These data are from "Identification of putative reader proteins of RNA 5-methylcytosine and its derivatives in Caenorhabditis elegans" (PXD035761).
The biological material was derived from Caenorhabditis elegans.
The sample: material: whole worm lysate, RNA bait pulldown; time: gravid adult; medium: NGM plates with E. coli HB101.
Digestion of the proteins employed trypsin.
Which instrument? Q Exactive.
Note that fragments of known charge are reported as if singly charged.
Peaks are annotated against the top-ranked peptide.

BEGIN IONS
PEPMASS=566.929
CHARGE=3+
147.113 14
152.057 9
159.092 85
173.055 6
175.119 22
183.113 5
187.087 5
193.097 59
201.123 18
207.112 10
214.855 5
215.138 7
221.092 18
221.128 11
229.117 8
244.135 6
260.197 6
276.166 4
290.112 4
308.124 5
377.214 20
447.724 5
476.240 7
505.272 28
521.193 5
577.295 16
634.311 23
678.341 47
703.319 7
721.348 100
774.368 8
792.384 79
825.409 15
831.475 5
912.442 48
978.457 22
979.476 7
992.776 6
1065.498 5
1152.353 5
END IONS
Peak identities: 175.119 is y1+; 276.166 is y2+; 377.214 is y3+; 505.272 is y4+; 634.311 is y5+; 721.348 is y6+; 792.384 is y7+; 978.457 is y8+; 1065.498 is y9+; 229.117 is b2+; 244.135 is y4-H2O++; 774.368 is y7-H2O+; 201.123 is a2+; 159.092 is W immonium
What it could be:
#1 LDSGNFSWASEQTTR, secure
Modified residues: none | Molecular formula: C72H107N21O27 | Matched intensity: 56% | Stretches of unproven order: L1-D2, S3-F6